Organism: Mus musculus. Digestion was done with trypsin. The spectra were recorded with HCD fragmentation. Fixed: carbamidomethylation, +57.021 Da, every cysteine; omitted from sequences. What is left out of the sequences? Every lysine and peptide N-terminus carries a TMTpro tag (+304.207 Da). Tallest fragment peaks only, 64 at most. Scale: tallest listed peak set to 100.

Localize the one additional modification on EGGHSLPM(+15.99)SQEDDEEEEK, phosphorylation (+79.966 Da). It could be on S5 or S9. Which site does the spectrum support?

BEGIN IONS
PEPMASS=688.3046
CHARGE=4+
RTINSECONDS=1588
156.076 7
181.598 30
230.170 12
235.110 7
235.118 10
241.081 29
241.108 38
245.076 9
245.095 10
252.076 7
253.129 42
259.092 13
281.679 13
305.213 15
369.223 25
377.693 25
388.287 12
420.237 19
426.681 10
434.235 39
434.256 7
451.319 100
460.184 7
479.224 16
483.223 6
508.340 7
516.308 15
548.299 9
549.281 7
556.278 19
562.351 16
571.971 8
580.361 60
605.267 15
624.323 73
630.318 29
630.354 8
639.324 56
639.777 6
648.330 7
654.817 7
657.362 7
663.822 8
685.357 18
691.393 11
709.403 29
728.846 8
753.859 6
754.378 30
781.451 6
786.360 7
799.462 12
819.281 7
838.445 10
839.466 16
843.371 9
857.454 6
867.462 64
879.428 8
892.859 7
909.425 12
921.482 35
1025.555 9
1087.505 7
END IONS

The modification lies on S5, hence EGGHS(+79.97)LPM(+15.99)SQEDDEEEEK. Agreement with b5++ at 426.681, b6++ at 483.223 and b8++ at 605.267 is found for S5 but not for S9.

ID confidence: high
Peak annotations: internal EE-H2O at 241.081, internal ED at 245.076, internal PM(+15.99) at 245.095, internal EE at 259.092, y2-H2O++ at 281.679, intact tag at 305.213, b5-H3PO4++ at 377.693, b5++ at 426.681, b6-H3PO4++ at 434.235, b1 at 434.256, y1 at 451.319, internal PM(+15.99)SQ at 460.184, b6++ at 483.223, b3 at 548.299, b8-H3PO4++ at 556.278, y2-H2O at 562.351, y2 at 580.361, b8++ at 605.267, b9-H2O++ at 639.777, a4 at 657.362, b4 at 685.357, y3-H2O at 691.393, y3 at 709.403, b5-H3PO4 at 754.378, y4 at 838.445, b13-H3PO4++ at 843.371, b6-H3PO4 at 867.462